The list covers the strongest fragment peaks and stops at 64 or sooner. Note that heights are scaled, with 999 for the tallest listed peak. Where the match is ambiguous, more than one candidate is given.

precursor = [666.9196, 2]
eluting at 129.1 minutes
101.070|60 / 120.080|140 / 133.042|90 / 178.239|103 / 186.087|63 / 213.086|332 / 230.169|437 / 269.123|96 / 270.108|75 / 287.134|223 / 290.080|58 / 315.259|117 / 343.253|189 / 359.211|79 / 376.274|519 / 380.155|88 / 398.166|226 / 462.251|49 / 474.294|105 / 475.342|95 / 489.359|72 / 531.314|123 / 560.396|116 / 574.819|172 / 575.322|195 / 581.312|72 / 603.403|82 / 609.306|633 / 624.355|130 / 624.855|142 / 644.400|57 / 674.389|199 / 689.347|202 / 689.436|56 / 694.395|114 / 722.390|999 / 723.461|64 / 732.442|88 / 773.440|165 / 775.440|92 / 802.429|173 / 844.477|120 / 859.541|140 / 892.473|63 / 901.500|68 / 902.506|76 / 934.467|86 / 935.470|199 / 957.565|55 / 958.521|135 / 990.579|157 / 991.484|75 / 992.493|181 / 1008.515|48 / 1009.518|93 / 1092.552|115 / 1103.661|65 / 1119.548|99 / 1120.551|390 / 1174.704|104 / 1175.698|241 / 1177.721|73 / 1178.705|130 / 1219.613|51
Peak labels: y1 at 376.274 | y2 at 489.359 | y3 at 560.396 | y4 at 689.436 | y6 at 859.541 | y7 at 990.579 | b1 at 343.253 | b2 at 474.294 | b3 at 531.314 | b4 at 644.400 | b5 at 773.440 | b6 at 844.477 | b7 at 957.565 | a1 at 315.259 | tag ion at 230.169
Proposed peptide: (+229.16)-LMGLEALK(+229.16)
Posterior probability: 0.99
Calculated mass: 1331.8252 Da | Precursor error: -0.4 ppm | Explained intensity: 25% | Cleavages seen: 7 of 7 | Protein: T-complex protein 1 subunit epsilon (CCT5, A0ABI7YZ56) | Organism: Felis catus | Order taken from the database: none

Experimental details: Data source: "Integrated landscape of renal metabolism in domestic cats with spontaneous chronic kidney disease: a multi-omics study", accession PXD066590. The biological source of the sample is Felis catus. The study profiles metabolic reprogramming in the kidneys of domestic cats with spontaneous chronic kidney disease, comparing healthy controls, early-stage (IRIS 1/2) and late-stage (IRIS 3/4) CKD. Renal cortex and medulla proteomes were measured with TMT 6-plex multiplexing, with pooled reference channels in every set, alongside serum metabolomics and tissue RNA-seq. Sample details: material: kidney cortex. The protein sample was treated with trypsin for digestion. Acquisition was done on Orbitrap Fusion Lumos.